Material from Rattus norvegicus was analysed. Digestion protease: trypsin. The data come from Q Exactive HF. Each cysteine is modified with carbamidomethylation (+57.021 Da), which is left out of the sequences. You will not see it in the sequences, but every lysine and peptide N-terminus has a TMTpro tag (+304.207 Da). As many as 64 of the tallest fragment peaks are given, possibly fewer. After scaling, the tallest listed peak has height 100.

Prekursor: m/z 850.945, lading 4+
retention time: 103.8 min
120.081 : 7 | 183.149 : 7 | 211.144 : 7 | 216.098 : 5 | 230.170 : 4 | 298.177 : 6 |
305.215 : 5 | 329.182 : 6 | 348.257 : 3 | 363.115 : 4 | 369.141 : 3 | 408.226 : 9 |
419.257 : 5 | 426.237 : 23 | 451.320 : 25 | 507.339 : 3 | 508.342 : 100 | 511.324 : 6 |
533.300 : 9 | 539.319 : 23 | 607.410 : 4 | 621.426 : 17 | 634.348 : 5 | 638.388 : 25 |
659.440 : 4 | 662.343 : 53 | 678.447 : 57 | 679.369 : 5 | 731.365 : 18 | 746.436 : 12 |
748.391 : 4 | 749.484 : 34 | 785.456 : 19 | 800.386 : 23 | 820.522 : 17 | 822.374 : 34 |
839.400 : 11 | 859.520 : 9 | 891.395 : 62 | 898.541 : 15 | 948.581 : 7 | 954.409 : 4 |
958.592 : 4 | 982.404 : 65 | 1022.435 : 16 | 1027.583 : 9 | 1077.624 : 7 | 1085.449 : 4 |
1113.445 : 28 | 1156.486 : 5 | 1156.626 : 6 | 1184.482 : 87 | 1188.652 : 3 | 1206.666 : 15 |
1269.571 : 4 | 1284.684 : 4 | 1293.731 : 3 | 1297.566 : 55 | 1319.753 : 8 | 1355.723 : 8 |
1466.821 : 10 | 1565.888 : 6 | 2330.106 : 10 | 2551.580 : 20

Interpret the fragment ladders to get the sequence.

With m/z 850.945 and charge 4+, the precursor has a neutral mass of 3399.751 Da.

In the y series, reading runs from the C-terminus and begins at water plus a proton (19.018):
y1 451.320: +432.302 = K(+304.21)
y2 508.342: +57.022 = G
y3 621.426: +113.084 = L/I
y4 678.447: +57.021 = G
y5 749.484: +71.037 = A
y6 820.522: +71.038 = A
y7 948.581: +128.059 = Q
y8 1077.624: +129.043 = E
y9 1206.666: +129.042 = E
y10 1319.753: +113.087 = L/I
y11 1466.821: +147.068 = F
y12 1565.888: +99.067 = V
From the end of the y ladder to the whole peptide (MH+): 1834.87 = a gap, not read here

The b-ion series, read from the N-terminus, with a start of 1.007 (one proton):
b1 419.257: +418.250 = N with the terminal +304.21
b2 533.300: +114.043 = N
b3 662.343: +129.043 = E
b4 822.374: +160.031 = C(+57.02)
b5 982.404: +160.030 = C(+57.02)
b6 1113.445: +131.041 = M
b7 1184.482: +71.037 = A
b8 1297.566: +113.084 = L/I

From b 1297.566, y 1565.888 and the neutral mass: 538.31 = a gap, not read here

So far the sequence reads NNECCMAL{538.31}VFLEEQAAGLGK, with masses in place of the unread parts. L stands for leucine or isoleucine, which have the same mass.

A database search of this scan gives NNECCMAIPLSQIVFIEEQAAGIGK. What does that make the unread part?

538.31: PLSQI, 538.311 by calculation
Its calculated mass is 3399.749 Da, and the precursor gives 3399.751.

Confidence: very strong, 99%
Explained peaks: y1 (451.320); y2 (508.342); y3 (621.426); y4 (678.447); y5 (749.484); y6 (820.522); y7 (948.581); y8 (1077.624); y8^2 (539.319); y9 (1206.666); y10 (1319.753); y11 (1466.821); y12 (1565.888); b1 (419.257); b2 (533.300); b3 (662.343); b4 (822.374); b5 (982.404); b6 (1113.445); b7 (1184.482); b8 (1297.566); y9-H2O (1188.652); a3 (634.348); a5 (954.409); a6 (1085.449); a7 (1156.486); a8 (1269.571); IP-CO internal (183.149); IP internal (211.144); SQ internal (216.098); PLS internal (298.177); LSQ internal (329.182); CMA internal (363.115); PLSQ internal (426.237); PLSQIV internal (638.388); imm(F) (120.081); whole tag (305.215)